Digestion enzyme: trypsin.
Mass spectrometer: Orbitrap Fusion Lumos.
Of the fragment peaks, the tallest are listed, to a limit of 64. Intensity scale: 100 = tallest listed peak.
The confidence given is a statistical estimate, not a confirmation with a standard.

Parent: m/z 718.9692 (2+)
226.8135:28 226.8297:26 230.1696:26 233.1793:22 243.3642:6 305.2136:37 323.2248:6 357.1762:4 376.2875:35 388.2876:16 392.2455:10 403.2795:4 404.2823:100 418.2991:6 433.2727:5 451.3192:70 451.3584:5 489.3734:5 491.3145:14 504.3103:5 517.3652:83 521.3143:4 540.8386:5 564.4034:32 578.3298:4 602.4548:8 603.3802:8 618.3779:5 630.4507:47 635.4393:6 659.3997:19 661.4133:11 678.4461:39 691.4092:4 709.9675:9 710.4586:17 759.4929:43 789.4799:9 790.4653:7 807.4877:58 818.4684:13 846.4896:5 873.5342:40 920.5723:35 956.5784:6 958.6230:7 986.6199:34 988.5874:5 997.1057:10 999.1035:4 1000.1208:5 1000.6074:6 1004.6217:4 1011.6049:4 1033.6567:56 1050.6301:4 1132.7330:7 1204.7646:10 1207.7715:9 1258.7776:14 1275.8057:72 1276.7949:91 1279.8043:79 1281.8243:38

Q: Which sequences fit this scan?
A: [TMTpro]-VLIENLK[TMTpro]
Assignment confidence: 0.95

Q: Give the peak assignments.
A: y1 (451.3192), y2 (564.4034), y3 (678.4461), y4 (807.4877), y5 (920.5723), y6 (1033.6567), b1 (404.2823), b2 (517.3652), b3 (630.4507), b4 (759.4929), b5 (873.5342), b6 (986.6199), y3-17 (661.4133), y4-18 (789.4799), y4-17 (790.4653), a1 (376.2875), a2 (489.3734), a3 (602.4548), a6 (958.6230), precursor-18^2 (709.9675), precursor-17^2 (710.4586), int. IEN (357.1762), tag ion (305.2136)

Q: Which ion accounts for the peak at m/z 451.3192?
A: Ion y1 is the peak at m/z 451.3192: the last residue (K), charge 1+.

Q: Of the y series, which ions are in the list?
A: y1, y2, y3, y4, y5 and y6.